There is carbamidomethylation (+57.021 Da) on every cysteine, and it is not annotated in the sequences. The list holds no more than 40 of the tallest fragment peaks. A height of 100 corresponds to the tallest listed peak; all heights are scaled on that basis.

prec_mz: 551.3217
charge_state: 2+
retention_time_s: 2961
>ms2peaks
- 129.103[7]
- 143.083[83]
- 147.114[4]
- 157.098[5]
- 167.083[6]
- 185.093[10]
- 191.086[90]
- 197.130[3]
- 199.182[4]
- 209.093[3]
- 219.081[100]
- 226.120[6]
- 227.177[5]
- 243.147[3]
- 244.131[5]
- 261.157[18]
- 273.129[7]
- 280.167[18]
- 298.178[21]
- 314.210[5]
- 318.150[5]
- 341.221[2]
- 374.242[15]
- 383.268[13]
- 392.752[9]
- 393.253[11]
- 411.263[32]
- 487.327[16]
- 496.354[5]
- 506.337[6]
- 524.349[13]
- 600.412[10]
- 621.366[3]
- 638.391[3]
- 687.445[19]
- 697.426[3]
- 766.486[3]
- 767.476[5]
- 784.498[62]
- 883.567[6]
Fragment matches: 147.114 [y1+]; 261.157 [y2+]; 374.242 [y3+]; 487.327 [y4+]; 600.412 [y5+]; 687.445 [y6+]; 784.498 [y7+]; 392.752 [y7++]; 883.567 [y8+]; 219.081 [b2+]; 318.150 [b3+]; 129.103 [y1-H2O+]; 243.147 [y2-H2O+]; 244.131 [y2-NH3+]; 766.486 [y7-H2O+]; 767.476 [y7-NH3+]; 191.086 [a2+]; 157.098 [int(PS-CO)]; 167.083 [int(PS-H2O)]; 185.093 [int(PS)]; 197.130 [int(VP)]; 199.182 [int(IL-CO)]; 227.177 [int(IL)]; 280.167 [int(PSI-H2O)]; 298.178 [int(PSI)]; 314.210 [int(SIL)]; 341.221 [int(LIN)]; 411.263 [int(PSIL)]; 524.349 [int(PSILI)]; 638.391 [int(PSILIN)]
Best candidate: SMVPSILINK (firm)
Mods: none | Calculated monoisotopic mass: 1100.6264 Da | Precursor error: +2.2 ppm | Taxon: Homo sapiens | Precursor neutral mass: 1100.629 Da

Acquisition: The sample analysed here came from Homo sapiens. The data were collected using HCD fragmentation.